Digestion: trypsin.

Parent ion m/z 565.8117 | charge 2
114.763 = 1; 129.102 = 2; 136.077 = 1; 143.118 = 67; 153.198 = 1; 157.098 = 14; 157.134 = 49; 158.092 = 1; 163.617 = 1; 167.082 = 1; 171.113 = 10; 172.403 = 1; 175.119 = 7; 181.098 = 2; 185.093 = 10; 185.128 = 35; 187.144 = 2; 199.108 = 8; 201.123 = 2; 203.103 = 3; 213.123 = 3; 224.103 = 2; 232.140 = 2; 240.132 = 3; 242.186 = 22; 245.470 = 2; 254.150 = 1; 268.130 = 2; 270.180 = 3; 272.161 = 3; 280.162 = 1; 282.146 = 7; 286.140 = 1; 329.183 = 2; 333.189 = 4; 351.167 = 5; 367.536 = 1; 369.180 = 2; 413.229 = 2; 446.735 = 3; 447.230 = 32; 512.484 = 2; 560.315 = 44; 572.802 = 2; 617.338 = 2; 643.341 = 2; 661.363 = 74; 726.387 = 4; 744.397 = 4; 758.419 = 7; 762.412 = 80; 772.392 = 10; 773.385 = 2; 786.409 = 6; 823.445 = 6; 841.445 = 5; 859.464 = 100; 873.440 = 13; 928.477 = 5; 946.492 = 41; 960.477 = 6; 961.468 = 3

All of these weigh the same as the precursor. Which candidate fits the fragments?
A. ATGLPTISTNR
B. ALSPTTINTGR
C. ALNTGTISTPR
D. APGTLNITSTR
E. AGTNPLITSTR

Option B.

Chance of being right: 99%
What each peak is: 157.10 int SP-CO, 157.13 a2, 158.09 y1-NH3, 167.08 int SP-H2O, 171.11 int PT-CO, 175.12 y1, 181.10 int PT-H2O, 185.09 int SP, 185.13 b2, 199.11 int PT, 201.12 int LS, 203.10 int TT, 232.14 y2, 254.15 b3-H2O, 268.13 int SPT-H2O, 272.16 b3, 286.14 int SPT, 329.18 int TIN, 333.19 y3, 447.23 y4, 560.32 y5, 661.36 y6, 744.40 y7-H2O, 762.41 y7, 841.45 y8-H2O, 859.46 y8, 928.48 y9-H2O, 946.49 y9